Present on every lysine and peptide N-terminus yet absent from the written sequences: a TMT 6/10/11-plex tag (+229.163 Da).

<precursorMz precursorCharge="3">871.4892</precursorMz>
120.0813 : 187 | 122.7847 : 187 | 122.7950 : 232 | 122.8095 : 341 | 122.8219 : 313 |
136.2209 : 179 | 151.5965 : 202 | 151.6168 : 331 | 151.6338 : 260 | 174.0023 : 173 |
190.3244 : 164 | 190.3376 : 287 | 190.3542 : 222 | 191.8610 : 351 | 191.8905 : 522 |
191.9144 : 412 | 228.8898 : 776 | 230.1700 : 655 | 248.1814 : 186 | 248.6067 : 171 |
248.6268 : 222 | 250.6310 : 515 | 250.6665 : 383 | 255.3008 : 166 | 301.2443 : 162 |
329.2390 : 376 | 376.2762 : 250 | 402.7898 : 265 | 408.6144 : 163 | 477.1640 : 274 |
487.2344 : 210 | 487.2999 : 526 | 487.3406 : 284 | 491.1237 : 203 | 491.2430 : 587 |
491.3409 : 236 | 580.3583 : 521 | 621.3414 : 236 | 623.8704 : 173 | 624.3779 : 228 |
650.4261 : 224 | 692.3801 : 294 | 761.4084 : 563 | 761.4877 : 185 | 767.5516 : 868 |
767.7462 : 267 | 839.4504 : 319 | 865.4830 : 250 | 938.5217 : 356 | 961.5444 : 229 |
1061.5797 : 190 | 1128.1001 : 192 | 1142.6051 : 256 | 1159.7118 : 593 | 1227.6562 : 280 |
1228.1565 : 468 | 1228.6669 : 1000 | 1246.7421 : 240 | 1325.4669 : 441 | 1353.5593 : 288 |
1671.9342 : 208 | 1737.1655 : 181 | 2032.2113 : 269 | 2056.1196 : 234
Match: VYEAFVEEGLSPEEAKK - almost certain
Modified residues: only the fixed ones | Intensity explained: 26% | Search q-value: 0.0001 | Precursor neutral mass: 2611.446 Da | Residues whose order the peaks leave open: Y2-E3, E7-L10, P12-E14, A15-K16
Labelled peaks:
* 376.28 = y1
* 402.79 = y3++
* 1159.71 = y6
* 580.36 = y6++
* 1246.74 = y7
* 623.87 = y7++
* 1142.61 = y16++
* 329.24 = b1
* 621.34 = b3
* 692.38 = b4
* 839.45 = b5
* 938.52 = b6
* 301.24 = a1
* 865.48 = precursor-H2O+++
* 120.08 = Imm-F
* 230.17 = intact tag
* 624.38 = y7++ isotope

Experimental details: The origin of the sample is Lacticaseibacillus rhamnosus. Experimental condition: strain: BS-Pro-8 (KCTC 15876BP); material: bacterial vesicles (extracellular vesicles and cell-derived vesicles, pooled); method: TMT 6-plex, nano-LC C18, Orbitrap Exploris 480; tmt channels: extracellular vesicles and cell-derived vesicles. The sample was digested using trypsin. The spectra were recorded with HCD fragmentation.